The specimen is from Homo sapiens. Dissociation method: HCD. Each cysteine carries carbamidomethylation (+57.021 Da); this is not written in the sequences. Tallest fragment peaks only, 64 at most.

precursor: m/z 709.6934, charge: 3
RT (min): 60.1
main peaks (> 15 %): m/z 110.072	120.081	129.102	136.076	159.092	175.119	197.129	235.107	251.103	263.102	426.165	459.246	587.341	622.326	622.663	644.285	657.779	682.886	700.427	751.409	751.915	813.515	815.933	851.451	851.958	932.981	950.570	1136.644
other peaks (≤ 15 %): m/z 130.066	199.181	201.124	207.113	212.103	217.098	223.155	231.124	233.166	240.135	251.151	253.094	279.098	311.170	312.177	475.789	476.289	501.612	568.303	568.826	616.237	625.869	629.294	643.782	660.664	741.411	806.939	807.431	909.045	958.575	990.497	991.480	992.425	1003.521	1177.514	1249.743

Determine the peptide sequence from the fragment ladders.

In neutral form, the 3+ precursor at m/z 709.6934 has a mass of 2126.058 Da.

From the C-terminus, the y series, with water plus one proton (19.018) as its origin:
y1 175.119: +156.101 = R
y2 312.177: +137.058 = H
y3 459.246: +147.069 = F
y4 587.341: +128.095 = K
y5 700.427: +113.086 = L/I
y6 813.515: +113.088 = L/I
y7 950.570: +137.055 = H
y8 1136.644: +186.074 = W
y9 1249.743: +113.099 = L/I
What is left from the last y ion to MH+: 877.32 = a gap (residues unknown)

b-ion ladder, read starting at the N-terminus, from a single proton (1.007):
b2 263.102: +262.095 = a gap (could be D + F, or M + M, in either order)
b3 426.165: +163.063 = Y

Given the precursor mass, the b ion at 426.165 and the y ion at 1249.743 break bonds that are 452.16 apart: a gap (residues unknown)

The steps fix (262.095 Da)Y(452.16 Da)LWHLLKFHR, where a mass stands for residues that they leave open. Leu and Ile weigh the same, so both are written L.

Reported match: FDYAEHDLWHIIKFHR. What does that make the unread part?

FD accounts for the 262.095 gap (calc. 262.095).
AEHD accounts for the 452.16 gap (calc. 452.166).
Whole peptide: calculated 2126.049 Da, measured 2126.058.

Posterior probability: 99%
Explained peaks: 110.07: immonium H | 120.08: immonium F | 136.08: immonium Y | 159.09: immonium W | 175.12: y1+ | 223.16: HI-CO internal | 235.11: a2+ | 251.10: DY-CO internal | 251.15: HI internal | 253.09: HD internal | 263.10: b2+ | 279.10: DY internal | 312.18: y2+ | 426.17: b3+ | 459.25: y3+ | 475.79: y7++ | 568.83: y8++ | 587.34: y4+ | 622.33: y14+++ | 622.66: y14+++ 13C | 657.78: b10++ | 660.66: y15+++ | 682.89: y10++ | 700.43: y5+ | 751.41: y11++ | 751.92: y11++ 13C | 806.94: y12-H2O++ | 807.43: y12-NH3++ | 813.52: y6+ | 815.93: y12++ | 851.45: y13++ | 851.96: y13++ 13C | 932.98: y14++ | 950.57: y7+ | 990.50: y15++ | 1136.64: y8+ | 1249.74: y9+